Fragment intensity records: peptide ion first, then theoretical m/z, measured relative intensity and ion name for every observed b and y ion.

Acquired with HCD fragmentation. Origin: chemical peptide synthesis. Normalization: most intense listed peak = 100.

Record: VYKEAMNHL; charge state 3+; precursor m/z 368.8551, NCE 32
132.102,28% y1
269.161,100% y2
383.204,34% y3
421.713,22% y7(2+)
514.244,24% y4
585.281,52% y5
714.324,77% y6
842.419,19% y7

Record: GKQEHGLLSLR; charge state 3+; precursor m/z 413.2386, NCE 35
175.119,42% y1
186.124,19% b2
188.121,1% y3(2+)
244.663,2% y4(2+)
288.203,10% y2
290.646,20% b5(2+)
314.182,5% b3
319.156,22% b6(2+)
375.235,72% y3
375.698,6% b7(2+)
398.245,56% y7(2+)
432.240,2% b8(2+)
443.225,4% b4
462.767,3% y8(2+)
488.319,100% y4
526.796,8% y9(2+)
532.298,2% b10(2+)
580.284,5% b5
601.403,27% y5
637.305,8% b6
658.425,85% y6
750.389,5% b7
795.484,20% y7
924.526,3% y8

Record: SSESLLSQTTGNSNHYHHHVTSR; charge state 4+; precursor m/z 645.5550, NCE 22
175.071,17% b2
300.167,1% y5(2+)
304.114,8% b3
368.696,1% y6(2+)
391.146,9% b4
458.885,1% y11(3+)
496.900,1% y12(3+)
504.230,14% b5
515.907,2% y13(3+)
549.589,4% y14(3+)
583.272,14% y15(3+)
617.314,10% b6
625.958,17% y16(3+)
644.308,1% y10(2+)
654.969,100% y17(3+)
687.824,1% y11(2+)
692.663,99% y18(3+)
704.346,2% b7
730.358,27% y19(3+)
744.846,1% y12(2+)
759.369,53% y20(3+)
773.356,5% y13(2+)
802.383,35% y21(3+)
823.880,4% y14(2+)
831.394,5% y22(3+)
832.405,2% b8
874.404,9% y15(2+)
938.433,1% y16(2+)
981.949,3% y17(2+)

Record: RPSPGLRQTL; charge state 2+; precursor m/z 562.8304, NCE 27
132.102,9% y1
233.150,16% y2
254.161,15% b2
341.193,16% b3
382.730,50% b7(2+)
438.246,14% b4
446.759,17% b8(2+)
484.780,10% y9(2+)
497.283,35% b9(2+)
608.352,16% b6
764.453,11% b7
784.468,15% y7
968.552,100% y9

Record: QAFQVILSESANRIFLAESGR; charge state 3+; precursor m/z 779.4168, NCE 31
175.119,3% y1
200.103,16% b2
319.172,10% y3
347.171,23% b3
448.215,1% y4
475.230,4% b4
519.252,1% y5
574.298,4% b5
617.339,4% y11(2+)
632.336,3% y6
660.855,14% y12(2+)
725.376,7% y13(2+)
768.892,49% y14(2+)
779.405,32% y7
779.423,32% b14(2+)
825.434,69% y15(2+)
881.976,100% y16(2+)
892.489,4% y8
931.510,57% y17(2+)
995.539,35% y18(2+)
1069.074,43% y19(2+)
1104.592,9% y20(2+)

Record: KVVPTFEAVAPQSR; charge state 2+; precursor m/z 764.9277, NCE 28
175.119,2% y1
228.171,5% b2
262.151,1% y2
327.239,54% b3
424.292,1% b4
487.262,14% y4
525.340,2% b5
558.299,14% y5
601.812,23% y11(2+)
651.346,25% y12(2+)
657.368,7% y6
672.408,3% b6
728.405,11% y7
801.451,3% b7
857.448,11% y8
872.488,2% b8
971.556,3% b9
1004.516,7% y9
1042.593,3% b10
1105.564,6% y10
1202.616,100% y11
1301.685,10% y12
1400.753,3% y13

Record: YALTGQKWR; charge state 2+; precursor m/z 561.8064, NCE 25
175.119,11% y1
235.108,71% b2
337.690,3% y5(2+)
348.192,18% b3
361.198,12% y2
388.214,23% y6(2+)
444.756,100% y7(2+)
449.239,11% b4
480.275,54% y8(2+)
489.293,7% y3
506.261,1% b5
617.352,6% y4
634.320,3% b6
674.373,46% y5
762.414,2% b7
775.421,73% y6
888.505,42% y7
948.494,4% b8
959.542,8% y8

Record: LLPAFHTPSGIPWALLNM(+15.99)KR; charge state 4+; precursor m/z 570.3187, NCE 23
175.119,1% y1
227.175,16% b2
339.192,1% y5(2+)
382.215,1% y9(3+)
395.734,1% y6(2+)
431.252,1% y7(2+)
500.278,3% y13(3+)
533.961,1% y14(3+)
572.818,8% y9(2+)
579.647,1% y15(3+)
628.670,2% y16(3+)
652.349,2% y17(3+)
677.376,1% y5
684.700,100% y18(3+)
722.394,1% y19(3+)
749.914,6% y13(2+)
790.460,1% y6
800.437,2% y14(2+)
801.446,1% b15(2+)
861.497,1% y7
868.967,1% y15(2+)
1144.630,1% y9

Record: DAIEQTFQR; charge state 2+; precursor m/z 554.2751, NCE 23
175.119,9% y1
187.071,20% b2
300.155,32% b3
303.178,8% y2
340.180,2% y5(2+)
404.701,4% y6(2+)
429.198,14% b4
450.246,14% y3
461.243,38% y7(2+)
496.762,2% y8(2+)
551.294,26% y4
557.257,5% b5
658.304,5% b6
679.352,47% y5
805.373,1% b7
808.395,100% y6
921.479,14% y7
933.431,2% b8

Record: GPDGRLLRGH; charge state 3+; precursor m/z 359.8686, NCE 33
155.081,8% b2
156.077,17% y1
213.098,7% y2
242.119,1% b5(2+)
270.108,2% b3
298.187,1% y5(2+)
355.203,1% b7(2+)
369.199,5% y3
404.749,54% y7(2+)
433.254,3% b8(2+)
462.262,100% y8(2+)
482.283,8% y4
510.789,7% y9(2+)
595.367,10% y5
709.399,1% b7

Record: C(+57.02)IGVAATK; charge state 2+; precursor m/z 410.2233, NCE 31
147.113,15% y1
248.160,34% y2
274.122,9% b2
319.198,19% y3
331.143,7% b3
390.235,30% y4
430.212,1% b4
489.303,6% y5
501.249,1% b5
546.325,100% y6
659.409,12% y7

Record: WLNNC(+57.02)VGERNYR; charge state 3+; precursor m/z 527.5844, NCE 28
175.119,1% y1
300.171,6% b2
304.667,1% y4(2+)
338.182,1% y2
369.188,1% y5(2+)
397.699,3% y6(2+)
414.214,1% b3
447.233,2% y7(2+)
452.225,1% y3
527.248,11% y8(2+)
528.257,7% b4
584.270,14% y9(2+)
608.326,1% y4
641.291,100% y10(2+)
697.833,54% y11(2+)
703.817,1% b11(2+)
787.356,1% b6